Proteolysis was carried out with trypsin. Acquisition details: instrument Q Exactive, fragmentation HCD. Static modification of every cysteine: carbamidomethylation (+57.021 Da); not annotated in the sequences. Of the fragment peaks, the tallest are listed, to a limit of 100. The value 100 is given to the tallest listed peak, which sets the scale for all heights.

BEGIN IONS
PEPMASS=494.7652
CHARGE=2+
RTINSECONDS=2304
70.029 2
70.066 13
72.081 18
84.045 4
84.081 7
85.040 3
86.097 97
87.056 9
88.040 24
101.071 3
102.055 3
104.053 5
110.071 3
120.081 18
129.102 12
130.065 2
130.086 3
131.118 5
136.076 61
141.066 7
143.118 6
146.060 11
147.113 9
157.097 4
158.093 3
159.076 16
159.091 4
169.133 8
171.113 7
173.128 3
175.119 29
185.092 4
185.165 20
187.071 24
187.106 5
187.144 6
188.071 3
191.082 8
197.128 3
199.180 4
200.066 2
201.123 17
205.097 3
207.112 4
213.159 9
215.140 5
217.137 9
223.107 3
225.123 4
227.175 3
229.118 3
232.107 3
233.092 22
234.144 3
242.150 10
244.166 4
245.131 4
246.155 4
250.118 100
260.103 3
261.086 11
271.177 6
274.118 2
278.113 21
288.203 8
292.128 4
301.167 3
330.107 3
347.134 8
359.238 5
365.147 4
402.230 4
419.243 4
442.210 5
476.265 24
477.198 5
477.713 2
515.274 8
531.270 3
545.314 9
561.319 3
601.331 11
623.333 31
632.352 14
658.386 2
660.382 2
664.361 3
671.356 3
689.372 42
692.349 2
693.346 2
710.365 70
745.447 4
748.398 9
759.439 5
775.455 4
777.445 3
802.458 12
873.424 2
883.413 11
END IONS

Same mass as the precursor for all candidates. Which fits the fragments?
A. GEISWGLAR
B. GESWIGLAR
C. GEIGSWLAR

Option C, GEIGSWLAR. In terms of matched b and y ions, the counts are 6 for A, 5 for B and 8 for C.

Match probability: 0.95
Matched peaks:
84.05	imm(E-18)
86.10	imm(L/I)
102.06	imm(E)
158.09	y1-17
159.08	a2
159.09	imm(W)
175.12	y1
187.07	b2
246.16	y2
359.24	y3
545.31	y4
632.35	y5
671.36	y6-18
689.37	y6
802.46	y7